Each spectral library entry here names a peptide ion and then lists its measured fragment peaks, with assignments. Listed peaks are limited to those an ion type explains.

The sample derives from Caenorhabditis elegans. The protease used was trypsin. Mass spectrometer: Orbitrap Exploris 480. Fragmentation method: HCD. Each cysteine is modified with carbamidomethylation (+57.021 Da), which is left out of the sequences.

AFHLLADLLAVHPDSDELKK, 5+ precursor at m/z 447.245
[120.081,662][imm. F] [129.102,532][y1-H2O] [147.112,375][y1] [275.208,213][y2] [308.170,447][y5-NH3 2+]
[356.172,330][b3] [413.552,307][y11 3+] [466.235,365][y8 2+] [469.247,228][b4] [534.764,495][y9 2+]
[582.342,345][b5] [619.822,999][y11 2+] [676.362,606][y12 2+] [768.400,604][b7] [931.474,863][y8]
Posterior probability: 0.99

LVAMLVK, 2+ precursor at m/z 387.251
[129.102,129][y1-H2O] [130.086,88][y1-NH3] [147.112,170][y1] [175.090,42][internal-AM-CO] [185.164,999][a2]
[203.084,179][internal-AM] [213.159,222][b2] [246.180,233][y2] [302.151,67][internal-VAM] [316.168,343][internal-AML]
[359.263,112][y3] [415.236,103][b4] [490.300,76][y4] [561.340,678][y5] [660.408,314][y6]
Posterior probability: 0.99

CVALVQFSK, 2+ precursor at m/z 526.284
[120.080,65][imm. F] [129.102,151][y1-H2O] [130.086,50][y1-NH3] [133.043,141][a1] [147.113,118][y1]
[228.133,54][internal-VQ] [232.110,999][a2] [234.142,47][y2] [235.106,31][internal-FS] [260.104,190][b2]
[331.142,124][b3] [381.212,106][y3] [412.256,38][internal-ALVQ] [491.254,60][y4-H2O] [492.250,92][y4-NH3]
[509.269,88][y4] [517.280,42][p-H2O 2+] [608.334,145][y5] [721.423,138][y6] [792.458,593][y7]
Posterior probability: 0.99